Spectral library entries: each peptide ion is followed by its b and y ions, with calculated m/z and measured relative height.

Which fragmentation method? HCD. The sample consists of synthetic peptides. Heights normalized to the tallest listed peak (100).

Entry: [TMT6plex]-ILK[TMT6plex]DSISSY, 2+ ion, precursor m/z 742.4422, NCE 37
182.081 (5) <y1>, 269.113 (5) <y2>, 343.254 (23) <b1>, 356.145 (1) <y3>, 456.338 (12) <b2>, 464.815 (100) <b4 2+>,
508.331 (53) <b5 2+>, 564.873 (26) <b6 2+>, 608.389 (25) <b7 2+>, 651.905 (11) <b8 2+>, 928.623 (4) <b4>, 1015.655 (4) <b5>,
1028.546 (6) <y7>, 1128.739 (1) <b6>, 1141.630 (12) <y8>

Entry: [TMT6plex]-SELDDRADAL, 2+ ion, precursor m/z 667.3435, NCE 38
132.102 (7) <y1>, 203.139 (7) <y2>, 317.202 (10) <b1>, 446.245 (21) <b2>, 473.246 (19) <b6 2+>, 508.764 (3) <b7 2+>,
545.304 (33) <y5>, 559.329 (26) <b3>, 566.278 (100) <b8 2+>, 601.796 (7) <b9 2+>, 660.331 (67) <y6>, 674.356 (80) <b4>,
775.358 (6) <y7>, 789.383 (28) <b5>, 888.442 (8) <y8>, 1017.485 (6) <y9>

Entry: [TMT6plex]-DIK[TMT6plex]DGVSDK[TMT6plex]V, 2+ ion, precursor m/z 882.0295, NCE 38
345.197 (28) <b1>, 458.281 (12) <b2>, 475.344 (100) <y2>, 590.371 (6) <y3>, 644.861 (13) <b8 2+>, 653.393 (7) <y8 2+>,
677.403 (17) <y4>, 709.935 (72) <y9 2+>, 776.472 (7) <y5>, 815.539 (15) <b3>, 823.490 (18) <b9 2+>, 833.493 (63) <y6>,
930.566 (69) <b4>, 948.520 (15) <y7>, 987.588 (7) <b5>, 1086.656 (10) <b6>, 1173.688 (2) <b7>, 1288.715 (36) <b8>,
1305.778 (8) <y8>, 1418.862 (5) <y9>

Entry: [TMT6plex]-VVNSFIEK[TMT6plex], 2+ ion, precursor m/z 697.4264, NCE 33
329.239 (78) <b1>, 376.276 (100) <y1>, 428.307 (41) <b2>, 505.318 (33) <y2>, 542.350 (21) <b3>, 618.402 (19) <y3>,
629.382 (16) <b4>, 765.471 (16) <y4>, 776.450 (20) <b5>, 852.503 (23) <y5>, 889.534 (23) <b6>, 966.546 (46) <y6>,
1018.577 (28) <b7>, 1065.614 (46) <y7>

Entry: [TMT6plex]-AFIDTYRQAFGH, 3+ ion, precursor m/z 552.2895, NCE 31
156.077 (100) <y1>, 213.098 (36) <y2>, 301.207 (5) <b1>, 360.167 (7) <y3>, 431.204 (3) <y4>, 439.717 (2) <y7 2+>,
448.276 (8) <b2>, 490.241 (36) <y8 2+>, 548.803 (8) <b7 2+>, 559.262 (1) <y5>, 561.360 (5) <b3>, 612.832 (5) <b8 2+>,
648.351 (16) <b9 2+>, 676.387 (27) <b4>, 677.831 (1) <y11 2+>, 715.363 (2) <y6>, 721.885 (24) <b10 2+>, 750.396 (71) <b11 2+>,
777.434 (3) <b5>, 1094.501 (1) <y9>